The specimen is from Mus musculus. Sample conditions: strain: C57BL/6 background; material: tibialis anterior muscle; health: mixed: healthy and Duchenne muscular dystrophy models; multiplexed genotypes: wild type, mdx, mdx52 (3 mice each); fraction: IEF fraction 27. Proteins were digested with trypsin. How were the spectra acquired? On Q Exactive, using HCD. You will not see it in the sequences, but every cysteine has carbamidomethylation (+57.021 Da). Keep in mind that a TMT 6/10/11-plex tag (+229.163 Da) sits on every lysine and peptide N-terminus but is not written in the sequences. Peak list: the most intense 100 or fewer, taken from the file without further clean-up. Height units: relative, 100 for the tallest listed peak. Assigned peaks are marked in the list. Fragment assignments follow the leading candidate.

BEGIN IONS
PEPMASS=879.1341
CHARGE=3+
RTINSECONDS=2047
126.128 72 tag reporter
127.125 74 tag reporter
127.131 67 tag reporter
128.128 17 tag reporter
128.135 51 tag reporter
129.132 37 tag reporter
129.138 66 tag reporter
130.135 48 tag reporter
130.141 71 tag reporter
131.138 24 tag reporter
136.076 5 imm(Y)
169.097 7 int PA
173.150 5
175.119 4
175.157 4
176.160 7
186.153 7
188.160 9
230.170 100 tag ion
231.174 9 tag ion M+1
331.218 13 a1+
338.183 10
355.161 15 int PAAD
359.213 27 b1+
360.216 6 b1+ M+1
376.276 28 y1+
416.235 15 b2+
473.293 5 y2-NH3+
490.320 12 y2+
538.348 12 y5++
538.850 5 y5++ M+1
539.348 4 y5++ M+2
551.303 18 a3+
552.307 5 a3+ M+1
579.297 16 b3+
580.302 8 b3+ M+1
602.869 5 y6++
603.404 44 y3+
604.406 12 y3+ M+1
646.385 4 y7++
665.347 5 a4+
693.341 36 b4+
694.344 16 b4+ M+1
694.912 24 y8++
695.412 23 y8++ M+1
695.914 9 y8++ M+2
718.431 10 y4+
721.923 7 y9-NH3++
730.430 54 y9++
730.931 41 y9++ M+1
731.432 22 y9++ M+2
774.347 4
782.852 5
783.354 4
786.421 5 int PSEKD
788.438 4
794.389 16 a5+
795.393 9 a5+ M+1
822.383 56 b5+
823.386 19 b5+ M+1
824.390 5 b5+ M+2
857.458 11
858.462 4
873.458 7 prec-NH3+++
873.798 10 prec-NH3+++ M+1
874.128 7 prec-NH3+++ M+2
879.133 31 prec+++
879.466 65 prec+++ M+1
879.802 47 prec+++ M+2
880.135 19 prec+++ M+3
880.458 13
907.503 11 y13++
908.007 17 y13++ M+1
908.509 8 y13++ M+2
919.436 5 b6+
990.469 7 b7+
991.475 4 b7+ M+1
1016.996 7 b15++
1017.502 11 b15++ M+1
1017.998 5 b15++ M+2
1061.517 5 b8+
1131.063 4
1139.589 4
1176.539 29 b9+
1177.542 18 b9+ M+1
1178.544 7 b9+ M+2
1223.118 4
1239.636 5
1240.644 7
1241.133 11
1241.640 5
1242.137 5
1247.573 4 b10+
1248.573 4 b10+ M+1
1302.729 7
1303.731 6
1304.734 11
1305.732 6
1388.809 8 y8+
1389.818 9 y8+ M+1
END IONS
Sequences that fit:
1. EGYNEPAADAPSEKDLNK, 0.99
Modified residues: only the fixed ones
Elemental formula: C106[13C]12H186N25[15N]3O39
Backbone bonds with an ion: 17 of 17
Taxon: Mus musculus
Neutral mass: 2634.380 Da
Order not shown by the fragments: none